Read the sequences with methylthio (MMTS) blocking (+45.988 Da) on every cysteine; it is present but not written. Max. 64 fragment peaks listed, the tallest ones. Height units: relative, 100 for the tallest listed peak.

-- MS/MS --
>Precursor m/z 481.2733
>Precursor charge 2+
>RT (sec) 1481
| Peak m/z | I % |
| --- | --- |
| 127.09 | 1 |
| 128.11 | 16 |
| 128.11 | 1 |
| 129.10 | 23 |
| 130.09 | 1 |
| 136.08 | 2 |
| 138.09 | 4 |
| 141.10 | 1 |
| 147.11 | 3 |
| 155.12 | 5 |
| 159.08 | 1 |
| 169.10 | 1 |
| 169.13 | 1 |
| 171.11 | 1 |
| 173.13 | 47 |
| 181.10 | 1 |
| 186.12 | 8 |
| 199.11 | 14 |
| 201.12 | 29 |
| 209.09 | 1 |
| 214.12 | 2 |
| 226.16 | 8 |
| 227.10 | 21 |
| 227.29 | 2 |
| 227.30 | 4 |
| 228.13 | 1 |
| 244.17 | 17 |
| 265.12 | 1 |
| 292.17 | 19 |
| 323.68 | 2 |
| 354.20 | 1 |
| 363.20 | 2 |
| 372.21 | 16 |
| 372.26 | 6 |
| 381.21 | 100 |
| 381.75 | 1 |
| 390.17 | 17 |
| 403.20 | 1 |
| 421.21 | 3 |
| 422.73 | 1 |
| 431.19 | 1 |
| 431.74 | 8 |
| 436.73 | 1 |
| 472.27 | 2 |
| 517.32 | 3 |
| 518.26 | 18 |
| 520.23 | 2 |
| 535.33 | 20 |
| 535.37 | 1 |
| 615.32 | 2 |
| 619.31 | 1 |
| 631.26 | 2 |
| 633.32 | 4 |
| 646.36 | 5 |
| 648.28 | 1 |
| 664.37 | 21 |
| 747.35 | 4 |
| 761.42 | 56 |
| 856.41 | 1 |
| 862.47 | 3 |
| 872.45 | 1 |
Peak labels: 129.10: y1-H2O, 130.09: y1-NH3, 136.08: Imm-Y, 147.11: y1, 171.11: TP-CO internal, 173.13: a2, 181.10: TP-H2O internal, 199.11: TP internal, 201.12: b2, 209.09: PE-H2O internal, 226.16: y2-H2O, 227.10: PE internal, 244.17: y2, 292.17: YK internal, 323.68: y5-H2O++, 372.21: y6-H2O++, 372.26: y3, 381.21: y6++, 390.17: PEY internal, 403.20: EYK-H2O internal, 421.21: EYK internal, 422.73: y7-H2O++, 431.74: y7++, 472.27: precursor-H2O++, 517.32: y4-H2O, 518.26: PEYK internal, 535.33: y4, 615.32: PEYKP internal, 646.36: y5-H2O, 664.37: y5, 761.42: y6, 862.47: y7
Top hit: VTPEYKPK
Confidence: 0.99
Elemental formula: C45H72N10O13; Theoretical neutral mass: 960.5280 Da; Precursor error: +4.2 ppm; Share of listed intensity explained: 87%; Backbone bonds with an ion: 7 of 7; Measured neutral mass: 960.532 Da

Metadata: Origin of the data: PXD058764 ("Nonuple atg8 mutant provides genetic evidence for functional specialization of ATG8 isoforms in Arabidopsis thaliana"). The sample was sourced from Arabidopsis thaliana. The sample: strain: Col-0; material: seedlings, 7-day-old; extract: streptavidin pull-down of biotinylated proteins, on-bead trypsin digest. Digestion of the proteins employed trypsin. The measurements used Orbitrap Exploris 480 as the mass spectrometer and HCD for fragmentation.